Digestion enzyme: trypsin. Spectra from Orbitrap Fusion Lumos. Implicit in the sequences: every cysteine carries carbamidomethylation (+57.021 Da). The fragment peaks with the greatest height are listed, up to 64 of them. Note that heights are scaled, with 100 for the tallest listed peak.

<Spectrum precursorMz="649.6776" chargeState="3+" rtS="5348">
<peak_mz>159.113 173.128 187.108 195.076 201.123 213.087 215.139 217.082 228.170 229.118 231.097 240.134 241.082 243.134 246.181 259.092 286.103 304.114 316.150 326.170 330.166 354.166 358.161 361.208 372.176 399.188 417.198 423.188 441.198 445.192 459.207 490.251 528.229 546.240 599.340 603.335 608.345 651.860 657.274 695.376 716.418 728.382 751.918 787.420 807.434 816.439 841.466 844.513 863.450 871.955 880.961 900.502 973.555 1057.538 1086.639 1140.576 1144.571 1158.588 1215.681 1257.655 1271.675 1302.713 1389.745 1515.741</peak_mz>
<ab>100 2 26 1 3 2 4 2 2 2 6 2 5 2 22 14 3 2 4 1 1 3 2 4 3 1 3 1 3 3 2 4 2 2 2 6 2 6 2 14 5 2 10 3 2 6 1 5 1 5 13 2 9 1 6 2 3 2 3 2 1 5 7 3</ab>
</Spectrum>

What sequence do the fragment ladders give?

The precursor appears at m/z 649.6776 with charge 3+; its neutral mass is 1946.011 Da.

y ladder, starting at 19.018 for water plus a proton, read from the C-terminus:
y2 246.181: +227.163 = maybe K + V; order not shown
y3 361.208: +115.027 = D
y4 490.251: +129.043 = E
y5 603.335: +113.084 = L/I
y6 716.418: +113.083 = L/I
y7 844.513: +128.095 = K
y8 973.555: +129.042 = E
y9 1086.639: +113.084 = L/I
y10 1215.681: +129.042 = E
y11 1302.713: +87.032 = S
y12 1389.745: +87.032 = S
MH+ exceeds the last y ion by 557.27, corresponding to residues left unassigned

b ladder (N-terminus first), start = proton (1.007):
b2 187.108: +186.101 = maybe S + V; order not shown
b3 316.150: +129.042 = E
b4 445.192: +129.042 = E

The complement of y 1389.745 lies 113.09 from b 445.192: L/I

The steps fix [gap 186.101]EELSSELEKLLED[gap 227.163], where a mass stands for residues that they leave open. L stands for leucine or isoleucine, which have the same mass.

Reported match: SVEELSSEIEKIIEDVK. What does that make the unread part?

The gap of 186.101 is SV, calculated 186.100.
The gap of 227.163 is VK, calculated 227.163.
Whole peptide: calculated 1946.010 Da, measured 1946.011.

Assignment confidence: very high
Identified fragments: {"a2": 159.113, "b2": 187.108, "y2": 246.181, "int. EE": 259.092, "y12++": 695.376, "y15++": 880.961, "y13++": 751.918, "y8": 973.555, "y12": 1389.745, "y5": 603.335, "y9": 1086.639, "y14++": 816.439, "y11++": 651.860, "int. EE-CO": 231.097, "y6": 716.418, "y7": 844.513, "y11": 1302.713, "y15-H2O++": 871.955, "int. EE-H2O": 241.082, "b3": 316.150, "y4": 490.251, "int. EL-CO": 215.139, "y3": 361.208, "int. LS": 201.123, "y10": 1215.681, "int. EEL": 372.176, "int. EEL-H2O": 354.166, "a4": 417.198, "int. SSE-H2O": 286.103, "b4": 445.192, "int. SSE": 304.114, "int. EL": 243.134, "y14-H2O++": 807.434, "int. SE": 217.082, "int. VEE": 358.161, "y10-H2O++": 599.340, "int. LS-CO": 173.128, "y10++": 608.345, "int. VE": 229.118, "y2-H2O": 228.170, "int. EELS": 459.207, "int. ELS": 330.166}